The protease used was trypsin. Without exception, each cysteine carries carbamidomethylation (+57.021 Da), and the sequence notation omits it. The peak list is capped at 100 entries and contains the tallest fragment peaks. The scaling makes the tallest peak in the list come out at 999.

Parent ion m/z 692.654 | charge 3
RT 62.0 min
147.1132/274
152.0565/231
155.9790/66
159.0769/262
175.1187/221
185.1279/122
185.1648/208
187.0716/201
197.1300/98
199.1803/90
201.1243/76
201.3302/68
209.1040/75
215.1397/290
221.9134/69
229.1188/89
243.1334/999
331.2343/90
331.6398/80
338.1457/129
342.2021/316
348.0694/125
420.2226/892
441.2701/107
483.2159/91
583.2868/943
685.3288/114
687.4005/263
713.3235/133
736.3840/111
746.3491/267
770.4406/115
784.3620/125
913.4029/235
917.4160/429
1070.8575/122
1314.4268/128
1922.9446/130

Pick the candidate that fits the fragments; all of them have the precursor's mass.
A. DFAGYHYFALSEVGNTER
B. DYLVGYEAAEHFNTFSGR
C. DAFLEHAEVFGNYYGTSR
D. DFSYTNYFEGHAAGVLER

It is C, DAFLEHAEVFGNYYGTSR. Number of matched b and y ions: 1 for A, 1 for B, 9 for C and 1 for D.

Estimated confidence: almost certain, 99%
Annotated peaks:
* 159.08 = a2
* 175.12 = y1
* 187.07 = b2
* 201.12 = internal EV-CO
* 209.10 = internal HA
* 229.12 = internal EV
* 338.15 = internal EHA
* 420.22 = y4
* 583.29 = y5
* 685.33 = a6
* 713.32 = b6
* 746.35 = y6
* 784.36 = b7
* 913.40 = b8
* 917.42 = y8
Apparently also in the isolation window: IEVVIANNDAM[Oxidation]AMGAVEALK/3 at m/z 692.36, with y1 147.11, b2 243.13, y3 331.23, b3 342.20, b4 441.27, y7 687.40